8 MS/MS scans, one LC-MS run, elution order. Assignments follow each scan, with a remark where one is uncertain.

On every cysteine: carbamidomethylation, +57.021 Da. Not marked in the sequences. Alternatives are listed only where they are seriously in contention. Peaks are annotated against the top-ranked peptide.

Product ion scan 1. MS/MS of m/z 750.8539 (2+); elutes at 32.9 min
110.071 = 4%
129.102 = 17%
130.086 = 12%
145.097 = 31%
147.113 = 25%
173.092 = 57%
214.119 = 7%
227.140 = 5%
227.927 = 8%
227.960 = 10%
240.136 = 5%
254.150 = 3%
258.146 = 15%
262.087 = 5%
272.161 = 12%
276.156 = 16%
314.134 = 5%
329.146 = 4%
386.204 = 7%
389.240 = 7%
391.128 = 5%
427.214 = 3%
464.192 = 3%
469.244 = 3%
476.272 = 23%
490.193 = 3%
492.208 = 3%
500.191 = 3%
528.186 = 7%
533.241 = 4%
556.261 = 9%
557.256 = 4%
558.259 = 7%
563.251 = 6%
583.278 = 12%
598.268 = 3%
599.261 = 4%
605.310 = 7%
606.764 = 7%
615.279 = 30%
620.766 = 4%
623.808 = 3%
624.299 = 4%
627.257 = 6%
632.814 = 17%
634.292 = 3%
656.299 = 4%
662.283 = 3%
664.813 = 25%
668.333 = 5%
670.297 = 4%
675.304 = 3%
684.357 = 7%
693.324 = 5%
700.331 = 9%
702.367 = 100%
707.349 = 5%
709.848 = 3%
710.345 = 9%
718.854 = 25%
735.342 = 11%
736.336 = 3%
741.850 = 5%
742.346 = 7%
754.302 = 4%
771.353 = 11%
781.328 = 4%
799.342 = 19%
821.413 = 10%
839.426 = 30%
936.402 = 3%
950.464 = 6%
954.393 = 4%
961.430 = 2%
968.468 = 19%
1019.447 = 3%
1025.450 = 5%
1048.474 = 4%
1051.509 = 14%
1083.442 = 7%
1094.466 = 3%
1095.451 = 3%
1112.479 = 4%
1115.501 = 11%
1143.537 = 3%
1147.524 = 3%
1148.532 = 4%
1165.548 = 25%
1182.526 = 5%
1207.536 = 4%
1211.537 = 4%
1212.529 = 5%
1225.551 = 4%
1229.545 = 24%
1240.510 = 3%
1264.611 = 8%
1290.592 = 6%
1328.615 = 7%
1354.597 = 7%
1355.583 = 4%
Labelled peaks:
m/z 147.113: y1 +K
m/z 276.156: y2 +E
m/z 389.240: y3 +L
m/z 476.272: y4 +S
m/z 605.310: y5 +E
m/z 702.367: y6 +P
m/z 839.426: y7 +H
m/z 968.468: y8 +E
m/z 1115.501: y9 +M[+15.9949]
m/z 558.259: y9++
m/z 1229.545: y10 +N
m/z 615.279: y10++
m/z 1328.615: y11 +V
m/z 664.813: y11++
m/z 700.331: y12++ +A
m/z 173.092: b2 +TA
m/z 272.161: b3 +V
m/z 386.204: b4 +N
m/z 533.241: b5 +M[+15.9949]
m/z 662.283: b6 +E
m/z 799.342: b7 +H
m/z 1112.479: b10 +PES
m/z 1225.551: b11 +L
m/z 1354.597: b12 +E
m/z 129.102: y1-H2O
m/z 130.086: y1-NH3
m/z 258.146: y2-H2O
m/z 684.357: y6-H2O
m/z 821.413: y7-H2O
m/z 950.464: y8-H2O
m/z 1051.509: y9-CH4SO
m/z 1165.548: y10-CH4SO
m/z 1211.537: y10-H2O
m/z 1212.529: y10-NH3
m/z 583.278: y10-CH4SO++
m/z 606.764: y10-NH3++
m/z 1264.611: y11-CH4SO
m/z 632.814: y11-CH4SO++
m/z 656.299: y11-NH3++
m/z 668.333: y12-CH4SO++
m/z 254.150: b3-H2O
m/z 469.244: b5-CH4SO
m/z 735.342: b7-CH4SO
m/z 781.328: b7-H2O
m/z 1048.474: b10-CH4SO
m/z 1094.466: b10-H2O
m/z 1095.451: b10-NH3
m/z 1207.536: b11-H2O
m/z 1290.592: b12-CH4SO
m/z 145.097: a2
m/z 634.292: a6
m/z 718.854: p-CH4SO++
m/z 741.850: p-H2O++
m/z 742.346: p-NH3++
m/z 214.119: int(VN)
m/z 262.087: int(NM[+15.9949])
m/z 314.134: int(PES)
m/z 391.128: int(NM[+15.9949]E)
m/z 528.186: int(NM[+15.9949]EH)
m/z 556.261: int(PESLE)
m/z 110.071: H immonium
Proposed peptide: TAVNM[+15.9949]EHPESLEK
Estimated probability: 99%
Could also be: none close

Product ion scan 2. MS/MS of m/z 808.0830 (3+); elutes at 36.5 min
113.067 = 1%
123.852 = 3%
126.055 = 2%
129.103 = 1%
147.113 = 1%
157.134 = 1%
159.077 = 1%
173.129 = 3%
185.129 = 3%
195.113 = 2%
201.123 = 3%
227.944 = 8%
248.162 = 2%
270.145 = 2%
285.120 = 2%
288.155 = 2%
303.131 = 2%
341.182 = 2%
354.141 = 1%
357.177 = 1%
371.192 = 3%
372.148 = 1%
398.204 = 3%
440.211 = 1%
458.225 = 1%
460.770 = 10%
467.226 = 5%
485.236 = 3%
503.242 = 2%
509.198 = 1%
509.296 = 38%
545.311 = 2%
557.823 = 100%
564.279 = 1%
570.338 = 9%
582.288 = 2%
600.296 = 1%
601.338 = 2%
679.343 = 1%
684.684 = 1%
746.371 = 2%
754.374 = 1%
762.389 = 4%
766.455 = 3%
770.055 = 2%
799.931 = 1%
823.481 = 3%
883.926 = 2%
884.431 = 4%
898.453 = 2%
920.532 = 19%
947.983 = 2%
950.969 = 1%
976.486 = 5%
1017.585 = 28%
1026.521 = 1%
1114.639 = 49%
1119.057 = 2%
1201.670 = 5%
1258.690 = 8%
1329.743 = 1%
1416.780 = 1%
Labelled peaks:
m/z 147.113: y1 +K
m/z 248.162: y2 +T
m/z 762.389: y13++
m/z 883.926: y16++ +GAD
m/z 947.983: y17++ +K
m/z 976.486: y18++ +G
m/z 1119.057: y21++ +ADV
m/z 746.371: y21+++
m/z 770.055: y22+++ +A
m/z 185.129: b2 +LA
m/z 371.192: b4 +AD
m/z 898.453: b10
m/z 1026.521: b11 +Q
m/z 950.969: b19++
m/z 129.103: y1-H2O
m/z 157.134: a2
m/z 884.431: y16++ iso1
Proposed peptide: LAADVGKGADQREFTGLGNCITK with an M+1 precursor
Estimated probability: 90%
Could also be: none close

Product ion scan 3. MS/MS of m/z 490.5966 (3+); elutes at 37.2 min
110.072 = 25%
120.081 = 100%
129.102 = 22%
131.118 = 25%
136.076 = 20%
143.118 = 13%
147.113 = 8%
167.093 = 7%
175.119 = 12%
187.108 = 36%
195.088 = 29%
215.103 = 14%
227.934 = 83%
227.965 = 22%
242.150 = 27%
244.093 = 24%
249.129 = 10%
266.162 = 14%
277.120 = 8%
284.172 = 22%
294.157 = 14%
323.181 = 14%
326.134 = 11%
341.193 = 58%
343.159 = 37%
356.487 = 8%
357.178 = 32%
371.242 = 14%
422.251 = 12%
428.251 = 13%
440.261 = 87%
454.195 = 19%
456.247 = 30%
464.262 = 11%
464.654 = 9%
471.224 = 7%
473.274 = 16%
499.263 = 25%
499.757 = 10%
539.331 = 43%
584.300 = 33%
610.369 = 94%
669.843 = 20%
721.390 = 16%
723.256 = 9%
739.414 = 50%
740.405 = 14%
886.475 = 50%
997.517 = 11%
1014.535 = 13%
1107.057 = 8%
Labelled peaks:
m/z 147.113: y1 +K
m/z 284.172: y2 +H
m/z 341.193: y3 +G
m/z 440.261: y4 +V
m/z 539.331: y5 +V
m/z 610.369: y6 +A
m/z 739.414: y7 +E
m/z 886.475: y8 +F
m/z 1014.535: y9 +Q
m/z 242.150: b2 +IQ
m/z 357.178: b3 +N[+0.9840]
m/z 456.247: b4 +V
m/z 584.300: b5 +Q
m/z 129.102: y1-H2O
m/z 266.162: y2-H2O
m/z 323.181: y3-H2O
m/z 422.251: y4-H2O
m/z 721.390: y7-H2O
m/z 997.517: y9-NH3
m/z 499.263: y9-NH3++
m/z 669.843: y12-H2O++
m/z 428.251: a4
m/z 167.093: int(GH-CO)
m/z 187.108: int(N[+0.9840]V-CO)
m/z 195.088: int(GH)
m/z 215.103: int(N[+0.9840]V)
m/z 244.093: int(QN[+0.9840])
m/z 277.120: int(FE)
m/z 294.157: int(VGH)
m/z 343.159: int(QN[+0.9840]V)
m/z 110.072: H immonium
m/z 120.081: F immonium
Proposed peptide: IQN[+0.9840]VQFEAVVGHK
Estimated probability: 95%
Could also be: none close

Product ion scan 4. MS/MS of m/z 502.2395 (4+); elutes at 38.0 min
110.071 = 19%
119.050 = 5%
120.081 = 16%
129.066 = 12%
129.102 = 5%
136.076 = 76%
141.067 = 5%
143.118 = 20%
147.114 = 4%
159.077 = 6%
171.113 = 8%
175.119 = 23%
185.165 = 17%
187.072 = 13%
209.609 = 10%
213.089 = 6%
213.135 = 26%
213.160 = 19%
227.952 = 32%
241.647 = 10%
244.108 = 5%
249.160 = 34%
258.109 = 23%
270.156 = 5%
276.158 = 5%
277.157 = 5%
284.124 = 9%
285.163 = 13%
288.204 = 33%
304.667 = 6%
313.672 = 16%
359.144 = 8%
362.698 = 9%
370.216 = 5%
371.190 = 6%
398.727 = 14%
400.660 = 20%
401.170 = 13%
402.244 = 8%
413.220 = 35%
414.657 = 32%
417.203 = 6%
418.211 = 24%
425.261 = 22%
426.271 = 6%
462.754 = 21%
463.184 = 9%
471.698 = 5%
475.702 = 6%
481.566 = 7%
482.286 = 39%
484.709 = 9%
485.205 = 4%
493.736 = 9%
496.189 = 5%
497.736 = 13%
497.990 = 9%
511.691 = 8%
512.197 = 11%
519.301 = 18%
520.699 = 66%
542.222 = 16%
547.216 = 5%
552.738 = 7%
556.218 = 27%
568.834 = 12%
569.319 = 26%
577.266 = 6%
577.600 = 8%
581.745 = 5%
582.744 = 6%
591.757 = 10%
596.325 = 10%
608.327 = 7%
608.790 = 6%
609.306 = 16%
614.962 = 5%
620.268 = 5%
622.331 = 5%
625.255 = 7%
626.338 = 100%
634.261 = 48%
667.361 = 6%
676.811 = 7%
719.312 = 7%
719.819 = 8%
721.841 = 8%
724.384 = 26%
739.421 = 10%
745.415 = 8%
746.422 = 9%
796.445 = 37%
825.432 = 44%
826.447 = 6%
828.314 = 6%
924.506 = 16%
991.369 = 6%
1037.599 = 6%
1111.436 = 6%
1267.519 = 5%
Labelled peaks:
m/z 175.119: y1 +R
m/z 288.204: y2 +I
m/z 425.261: y3 +H
m/z 213.135: y3++
m/z 482.286: y4 +G
m/z 241.647: y4++
m/z 569.319: y5 +S
m/z 285.163: y5++
m/z 626.338: y6 +G
m/z 313.672: y6++
m/z 739.421: y7 +L
m/z 370.216: y7++
m/z 796.445: y8 +G
m/z 398.727: y8++
m/z 721.841: y14++
m/z 481.566: y14+++
m/z 577.266: y17+++ +GTE
m/z 614.962: y18+++ +L
m/z 277.157: b2 +YL
m/z 828.314: b7
m/z 1111.436: b10 +PDA
m/z 1267.519: b12 +VG
m/z 276.158: y5-H2O++
m/z 608.327: y6-H2O
m/z 609.306: y6-NH3
m/z 304.667: y6-H2O++
m/z 249.160: a2
m/z 497.736: p-H2O++++
m/z 141.067: int(GT-H2O)
m/z 143.118: int(LG-CO)
m/z 159.077: int(GT)
m/z 171.113: int(LG)
m/z 187.072: int(DA)
m/z 213.089: int(PD)
m/z 284.124: int(PDA)
m/z 110.071: H immonium
m/z 136.076: Y immonium
m/z 497.990: p-H2O++++ iso1
m/z 577.600: y17+++ iso1
Proposed peptide: YLGTEPEPDAVGLGSGHIR plus a calcium ion in place of two protons (+37.947 Da), site not determined
Estimated probability: 90%
Could also be: none close

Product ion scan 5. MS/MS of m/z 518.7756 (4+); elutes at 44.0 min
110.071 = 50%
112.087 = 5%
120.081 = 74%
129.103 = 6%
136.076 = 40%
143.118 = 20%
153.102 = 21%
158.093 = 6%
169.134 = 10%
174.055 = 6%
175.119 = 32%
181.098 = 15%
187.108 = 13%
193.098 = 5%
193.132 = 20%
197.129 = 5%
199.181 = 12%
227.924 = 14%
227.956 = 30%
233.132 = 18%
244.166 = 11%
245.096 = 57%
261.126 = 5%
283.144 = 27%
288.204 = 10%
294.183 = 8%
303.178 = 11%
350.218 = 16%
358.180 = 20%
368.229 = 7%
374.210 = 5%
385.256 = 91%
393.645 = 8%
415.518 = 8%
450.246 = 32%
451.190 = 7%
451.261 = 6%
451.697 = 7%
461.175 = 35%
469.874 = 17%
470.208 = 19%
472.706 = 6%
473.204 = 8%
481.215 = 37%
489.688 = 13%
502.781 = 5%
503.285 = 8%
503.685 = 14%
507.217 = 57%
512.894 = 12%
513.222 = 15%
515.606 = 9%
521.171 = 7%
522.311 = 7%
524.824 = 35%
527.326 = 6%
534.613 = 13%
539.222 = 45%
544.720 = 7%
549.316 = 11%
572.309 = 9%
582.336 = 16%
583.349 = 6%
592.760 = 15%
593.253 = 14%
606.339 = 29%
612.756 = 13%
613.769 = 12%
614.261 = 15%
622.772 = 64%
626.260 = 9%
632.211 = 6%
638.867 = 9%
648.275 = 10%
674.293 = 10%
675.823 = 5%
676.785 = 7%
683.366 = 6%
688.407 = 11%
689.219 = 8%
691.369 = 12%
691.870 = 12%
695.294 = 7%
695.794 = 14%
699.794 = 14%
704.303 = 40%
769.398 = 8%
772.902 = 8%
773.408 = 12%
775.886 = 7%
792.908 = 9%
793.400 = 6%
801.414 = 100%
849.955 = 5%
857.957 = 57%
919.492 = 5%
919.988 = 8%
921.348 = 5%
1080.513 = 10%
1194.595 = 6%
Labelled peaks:
m/z 175.119: y1 +R
m/z 288.204: y2 +I
m/z 385.256: y3 +P
m/z 193.132: y3++
m/z 522.311: y4 +H
m/z 524.824: y9++
m/z 350.218: y9+++
m/z 582.336: y10++ +D
m/z 691.369: y11++ +W[+31.9898]
m/z 772.902: y12++ +Y
m/z 515.606: y12+++
m/z 801.414: y13++ +G
m/z 534.613: y13+++
m/z 857.957: y14++ +L
m/z 572.309: y14+++
m/z 245.096: b2 +PM[+15.9949]
m/z 358.180: b3 +I
m/z 675.823: b11++
m/z 775.886: b13++ +IS
m/z 158.093: y1-NH3
m/z 368.229: y3-NH3
m/z 792.908: y13-NH3++
m/z 181.098: b2-CH4SO
m/z 294.183: b3-CH4SO
m/z 374.210: int(M[+15.9949]IL)
m/z 110.071: H immonium
m/z 112.087: R-NH3 immonium
m/z 136.076: Y immonium
m/z 691.870: y11++ iso1
m/z 773.408: y12++ iso1
Proposed peptide: PM[+15.9949]ILGYW[+31.9898]DLRGISHPIR
Estimated probability: 85%
Could also be: none close

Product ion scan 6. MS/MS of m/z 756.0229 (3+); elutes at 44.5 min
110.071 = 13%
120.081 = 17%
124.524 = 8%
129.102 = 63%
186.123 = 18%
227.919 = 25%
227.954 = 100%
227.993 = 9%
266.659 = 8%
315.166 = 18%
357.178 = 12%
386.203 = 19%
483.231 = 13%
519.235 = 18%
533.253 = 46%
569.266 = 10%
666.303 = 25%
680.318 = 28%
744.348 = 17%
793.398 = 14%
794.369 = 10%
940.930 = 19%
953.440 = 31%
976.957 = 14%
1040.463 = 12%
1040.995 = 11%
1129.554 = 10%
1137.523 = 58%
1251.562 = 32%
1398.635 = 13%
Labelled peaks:
m/z 533.253: y4
m/z 680.318: y5 +F
m/z 793.398: y6 +L
m/z 953.440: y7 +C
m/z 1040.463: y8 +S
m/z 1137.523: y9 +P
m/z 569.266: y9++
m/z 1251.562: y10 +N
m/z 1398.635: y11 +F
m/z 940.930: y15++
m/z 186.123: b2 +GK
m/z 315.166: b3 +E
m/z 386.203: b4 +A
m/z 1129.554: b10
m/z 357.178: b7-H2O++
m/z 744.348: int(PFTHFN)
m/z 110.071: H immonium
m/z 120.081: F immonium
Proposed peptide: GKEAPFTHFNPSCLFPSCR[+14.0157]
Estimated probability: 85%
Could also be: none close

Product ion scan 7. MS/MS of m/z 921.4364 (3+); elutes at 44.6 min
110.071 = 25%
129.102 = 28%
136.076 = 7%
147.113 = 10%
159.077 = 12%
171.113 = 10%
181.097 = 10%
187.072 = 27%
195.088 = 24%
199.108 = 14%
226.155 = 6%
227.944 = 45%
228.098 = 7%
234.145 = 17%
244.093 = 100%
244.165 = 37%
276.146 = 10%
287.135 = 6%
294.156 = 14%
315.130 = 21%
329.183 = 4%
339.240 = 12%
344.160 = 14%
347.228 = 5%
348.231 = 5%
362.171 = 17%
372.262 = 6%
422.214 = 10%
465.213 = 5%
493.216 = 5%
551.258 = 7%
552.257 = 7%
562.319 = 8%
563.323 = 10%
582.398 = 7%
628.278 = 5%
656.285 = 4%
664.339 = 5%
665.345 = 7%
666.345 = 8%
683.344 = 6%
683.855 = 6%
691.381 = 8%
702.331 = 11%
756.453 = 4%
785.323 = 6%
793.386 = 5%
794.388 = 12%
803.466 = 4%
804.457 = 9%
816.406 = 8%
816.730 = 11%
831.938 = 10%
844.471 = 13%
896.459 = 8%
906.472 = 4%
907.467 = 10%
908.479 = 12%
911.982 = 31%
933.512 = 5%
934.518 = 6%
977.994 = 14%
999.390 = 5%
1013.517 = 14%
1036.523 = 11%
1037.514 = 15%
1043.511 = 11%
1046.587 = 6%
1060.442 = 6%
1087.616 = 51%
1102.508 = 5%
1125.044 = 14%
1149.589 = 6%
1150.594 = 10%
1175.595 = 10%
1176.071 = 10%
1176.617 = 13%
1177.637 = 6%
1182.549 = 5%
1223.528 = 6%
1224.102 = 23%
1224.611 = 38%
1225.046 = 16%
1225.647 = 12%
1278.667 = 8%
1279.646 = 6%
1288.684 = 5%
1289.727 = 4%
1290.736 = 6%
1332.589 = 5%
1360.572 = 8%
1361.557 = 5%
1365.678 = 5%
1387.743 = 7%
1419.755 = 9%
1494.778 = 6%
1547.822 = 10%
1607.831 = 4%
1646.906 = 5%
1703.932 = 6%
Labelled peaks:
m/z 147.113: y1 +K
m/z 244.165: y2 +P
m/z 372.262: y3 +K
m/z 582.398: y5 +PL
m/z 1087.616: y10
m/z 1387.743: y12 +YH
m/z 831.938: y14++ +FQ
m/z 896.459: y15++ +E
m/z 977.994: y16++ +Y
m/z 1043.511: y17++ +M
m/z 1125.044: y18++ +Y
m/z 1224.102: y20++ +PT
m/z 187.072: b2 +DA
m/z 244.093: b3 +G
m/z 315.130: b4 +A
m/z 129.102: y1-H2O
m/z 226.155: y2-H2O
m/z 159.077: a2
m/z 287.135: a4
m/z 339.240: int(PLK)
m/z 344.160: int(PTY-H2O)
m/z 362.171: int(PTY)
m/z 493.216: int(PTYM)
m/z 785.323: int(PTYMYE)
m/z 110.071: H immonium
m/z 136.076: Y immonium
m/z 1224.611: y20++ iso1
Proposed peptide: DAGAPTYMYEFQYHPSFSSPLKPK with an M+1 precursor
Estimated probability: 99%
Could also be: none close

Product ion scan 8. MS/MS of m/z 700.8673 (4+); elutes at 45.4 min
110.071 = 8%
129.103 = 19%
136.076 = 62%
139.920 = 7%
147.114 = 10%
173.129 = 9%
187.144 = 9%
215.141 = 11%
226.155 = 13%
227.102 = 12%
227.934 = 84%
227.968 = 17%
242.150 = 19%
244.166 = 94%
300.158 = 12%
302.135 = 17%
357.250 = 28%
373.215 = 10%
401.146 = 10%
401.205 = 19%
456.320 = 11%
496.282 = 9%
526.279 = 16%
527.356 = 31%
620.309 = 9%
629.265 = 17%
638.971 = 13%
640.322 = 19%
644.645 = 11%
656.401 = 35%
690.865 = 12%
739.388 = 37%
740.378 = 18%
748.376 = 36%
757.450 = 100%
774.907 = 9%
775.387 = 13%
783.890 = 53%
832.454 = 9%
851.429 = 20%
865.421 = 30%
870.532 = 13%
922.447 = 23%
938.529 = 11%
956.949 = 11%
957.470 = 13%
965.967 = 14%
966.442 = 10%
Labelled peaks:
m/z 147.114: y1 +K
m/z 244.166: y2 +P
m/z 357.250: y3 +L
m/z 456.320: y4 +V
m/z 527.356: y5 +A
m/z 656.401: y6 +E
m/z 757.450: y7 +T
m/z 870.532: y8 +L
m/z 242.150: b2 +IQ
m/z 526.279: b4 +FH
m/z 640.322: b5 +N
m/z 739.388: b6 +V
m/z 690.865: b11++
m/z 748.376: b12++ +D
m/z 783.890: b13++ +A
m/z 865.421: b14++ +Y
m/z 922.447: b15++ +N
m/z 965.967: b16++ +S
m/z 129.103: y1-H2O
m/z 226.155: y2-H2O
m/z 775.387: b13-NH3++
m/z 956.949: b16-H2O++
m/z 187.144: int(LT-CO)
m/z 215.141: int(LT)
m/z 300.158: int(LDA)
m/z 302.135: int(TEA)
m/z 401.205: int(TEAV)
m/z 629.265: int(PE[+14.0157]CLD)
m/z 110.071: H immonium
m/z 136.076: Y immonium
Proposed peptide: IQFHNVKPE[+14.0157]CLDAYNSLTEAVLPK
Estimated probability: 45%
Could also be: IQFHNVK[+14.0157]PECLDAYNSLTEAVLPK, probability 35%; IQFHNVKPECLD[+14.0157]AYNSLTEAVLPK, probability 10%

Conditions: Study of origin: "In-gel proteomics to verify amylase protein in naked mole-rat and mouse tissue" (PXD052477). Species in the dataset: Mus musculus and Heterocephalus glaber. Sample conditions: extract: in-gel tryptic digest. The sample was digested using trypsin. Spectra were acquired by HCD fragmentation; the instrument was Orbitrap Exploris 480.